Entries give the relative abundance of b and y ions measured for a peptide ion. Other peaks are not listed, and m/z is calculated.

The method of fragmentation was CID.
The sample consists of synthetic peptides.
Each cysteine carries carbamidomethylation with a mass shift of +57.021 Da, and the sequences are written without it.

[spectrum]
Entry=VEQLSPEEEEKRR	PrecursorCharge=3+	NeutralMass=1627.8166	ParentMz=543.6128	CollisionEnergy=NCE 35
mz	I(rel)	ion
166.114	0.2	y2 2+
175.119	0.4	y1
229.118	16.2	b2
230.161	1.8	y3 2+
294.682	0.3	y4 2+
331.220	0.2	y2
357.177	10.2	b3
359.204	1.1	y5 2+
423.725	1.0	y6 2+
459.315	0.4	y3
470.261	5.6	b4
488.246	0.4	y7 2+
536.773	12.4	y8 2+
557.293	1.6	b5
580.289	59.9	y9 2+
588.358	0.2	y4
636.831	37.4	y10 2+
654.346	0.2	b6
700.860	100.0	y11 2+
717.400	0.3	y5
727.860	0.2	b12 2+
765.381	20.4	y12 2+
783.388	0.1	b7
846.443	0.1	y6
912.431	0.1	b8
975.485	0.1	y7
1041.474	0.1	b9
1170.516	0.1	b10
1272.654	0.1	y10

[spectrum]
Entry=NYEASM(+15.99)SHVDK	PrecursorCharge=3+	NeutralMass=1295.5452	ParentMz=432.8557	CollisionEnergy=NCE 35
mz	I(rel)	ion
131.574	0.1	y2 2+
147.113	0.6	y1
181.108	0.1	y3 2+
262.140	0.8	y2
278.114	18.8	b2
293.153	0.8	y5 2+
361.208	1.1	y3
366.671	1.0	y6 2+
407.156	9.4	b3
410.187	6.8	y7 2+
445.705	28.7	y8 2+
468.679	1.1	b8 2+
478.193	1.9	b4
498.267	0.3	y4
510.227	100.0	y9 2+
565.225	0.4	b5
575.727	1.7	b10 2+
585.299	0.6	y5
591.758	12.1	y10 2+
732.334	0.2	y6
819.367	0.5	y7
890.404	0.1	y8
936.352	0.1	b8

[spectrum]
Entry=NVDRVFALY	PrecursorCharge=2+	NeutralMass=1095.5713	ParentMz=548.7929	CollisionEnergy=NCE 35
mz	I(rel)	ion
182.081	24.6	y1
214.119	4.1	b2
243.127	0.5	b4 2+
295.165	18.6	y2
329.146	0.6	b3
366.195	9.1	b6 2+
366.202	9.1	y3
384.724	0.9	y6 2+
401.714	11.7	b7 2+
442.237	0.4	y7 2+
458.256	100.0	b8 2+
485.247	2.4	b4
491.771	1.6	y8 2+
513.271	8.3	y4
584.315	9.7	b5
612.339	1.5	y5
731.383	21.7	b6
768.440	4.0	y6
802.421	40.9	b7
883.467	18.3	y7
915.505	71.8	b8
982.536	0.1	y8

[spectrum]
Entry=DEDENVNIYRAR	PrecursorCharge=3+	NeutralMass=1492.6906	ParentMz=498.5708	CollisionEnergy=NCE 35
mz	I(rel)	ion
175.119	0.2	y1
245.077	9.1	b2
246.156	0.9	y2
283.164	1.0	y4 2+
339.706	1.0	y5 2+
360.104	1.8	b3
396.727	6.6	y6 2+
402.257	0.2	y3
446.262	3.2	y7 2+
489.146	1.2	b4
503.283	1.0	y8 2+
565.320	0.2	y4
567.804	7.8	y9 2+
603.189	0.9	b5
625.318	100.0	y10 2+
678.405	0.1	y5
689.839	0.4	y11 2+
702.258	0.4	b6
792.448	0.1	y6
816.301	0.1	b7
891.516	0.1	y7
929.385	0.1	b8
1092.448	0.1	b9

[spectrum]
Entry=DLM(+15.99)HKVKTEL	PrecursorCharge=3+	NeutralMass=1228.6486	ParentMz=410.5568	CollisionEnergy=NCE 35
mz	I(rel)	ion
132.102	18.7	y1
229.118	22.8	b2
245.647	1.0	y4 2+
257.110	1.2	b4 2+
261.145	1.9	y2
321.157	7.0	b5 2+
376.154	27.7	b3
427.758	47.5	y7 2+
434.739	10.2	b7 2+
490.287	17.6	y4
501.276	6.2	y8 2+
513.213	9.2	b4
549.784	100.0	b9 2+
557.818	12.2	y9 2+
589.356	20.6	y5
641.308	5.1	b5
717.451	7.1	y6
740.376	3.3	b6
854.509	0.9	y7
868.471	2.4	b7
969.519	0.1	b8

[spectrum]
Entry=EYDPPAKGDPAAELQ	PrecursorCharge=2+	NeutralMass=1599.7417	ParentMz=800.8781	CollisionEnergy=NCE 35
mz	I(rel)	ion
260.160	7.2	y2
293.113	0.4	b2
389.203	2.3	y3
401.193	0.1	b7 2+
408.140	2.5	b3
429.703	0.1	b8 2+
460.240	2.7	y4
487.217	0.6	b9 2+
500.259	0.2	y10 2+
505.193	0.3	b4
531.277	0.5	y5
597.312	100.0	y12 2+
602.246	0.1	b5
606.780	0.8	b12 2+
628.330	17.3	y6
654.825	13.4	y13 2+
671.302	26.3	b13 2+
673.283	2.9	b6
727.844	70.7	b14 2+
736.357	1.2	y14 2+
743.357	0.9	y7
858.399	0.4	b8
928.473	3.9	y9
973.426	14.8	b9
999.511	0.4	y10
1070.479	0.6	b10
1096.563	2.3	y11
1141.516	3.5	b11
1193.616	11.6	y12
1212.553	8.9	b12
1308.643	1.4	y13
1341.596	18.2	b13
1454.680	15.0	b14

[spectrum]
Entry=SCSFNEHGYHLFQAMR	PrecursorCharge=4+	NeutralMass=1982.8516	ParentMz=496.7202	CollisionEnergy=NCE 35
mz	I(rel)	ion
175.119	4.9	y1
189.102	1.7	y3 2+
248.070	73.1	b2
253.131	1.3	y4 2+
301.494	0.9	y7 3+
306.159	5.8	y2
326.665	4.8	y5 2+
335.102	7.3	b3
355.848	0.8	y8 3+
374.855	17.3	y9 3+
377.197	23.5	y3
383.207	16.6	y6 2+
407.158	5.6	b10 3+
420.542	17.7	y10 3+
431.661	5.4	b7 2+
444.852	13.4	b11 3+
451.737	8.2	y7 2+
463.556	7.2	y11 3+
482.170	4.1	b4
501.570	22.2	y12 3+
505.255	50.2	y4
533.269	5.8	y8 2+
541.703	1.8	b9 2+
550.593	100.0	y13 3+
560.240	3.0	b14 3+
561.779	37.2	y9 2+
610.233	68.7	b10 2+
630.309	30.8	y10 2+
632.947	33.6	y15 3+
652.324	49.5	y5
666.775	39.2	b11 2+
694.830	10.1	y11 2+
725.256	1.3	b6
751.852	76.1	y12 2+
765.408	8.7	y6
804.338	3.0	b13 2+
825.386	2.9	y13 2+
839.857	1.5	b14 2+
862.315	1.5	b7
902.466	0.4	y7
1082.400	0.6	b9
1122.551	0.4	y9

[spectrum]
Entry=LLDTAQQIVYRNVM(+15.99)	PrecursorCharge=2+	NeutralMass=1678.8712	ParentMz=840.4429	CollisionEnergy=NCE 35
mz	I(rel)	ion
265.122	2.9	y2
342.202	2.8	b3
379.165	5.1	y3
443.250	2.2	b4
514.287	3.9	b5
519.774	0.7	y8 2+
535.266	32.4	y4
619.322	2.3	y10 2+
642.346	7.5	b6
651.364	8.0	b11 2+
669.845	3.9	y11 2+
698.329	42.7	y5
708.386	31.9	b12 2+
727.359	7.6	y12 2+
757.920	100.0	b13 2+
770.404	11.3	b7
783.901	6.6	y13 2+
797.397	38.5	y6
883.488	14.1	b8
910.482	13.7	y7
982.557	19.9	b9
1038.540	7.4	y8
1145.620	17.0	b10
1166.599	8.7	y9
1237.636	3.7	y10
1301.721	12.9	b11
1338.683	1.9	y11
1415.764	8.3	b12
1453.710	0.9	y12
1514.833	9.4	b13
1566.794	0.1	y13

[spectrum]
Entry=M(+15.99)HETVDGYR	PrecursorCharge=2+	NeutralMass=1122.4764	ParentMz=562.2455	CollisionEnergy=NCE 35
mz	I(rel)	ion
175.119	2.6	y1
258.100	0.3	b4 2+
285.102	37.1	b2
305.153	0.6	y5 2+
338.182	1.6	y2
365.147	0.1	b6 2+
395.204	68.8	y3
414.144	26.7	b3
420.198	0.2	y7 2+
488.728	14.4	y8 2+
510.231	25.0	y4
515.192	8.8	b4
609.299	18.0	y5
614.260	6.7	b5
710.347	72.0	y6
729.287	40.7	b6
786.309	2.0	b7
839.389	100.0	y7
949.372	4.9	b8
976.448	8.5	y8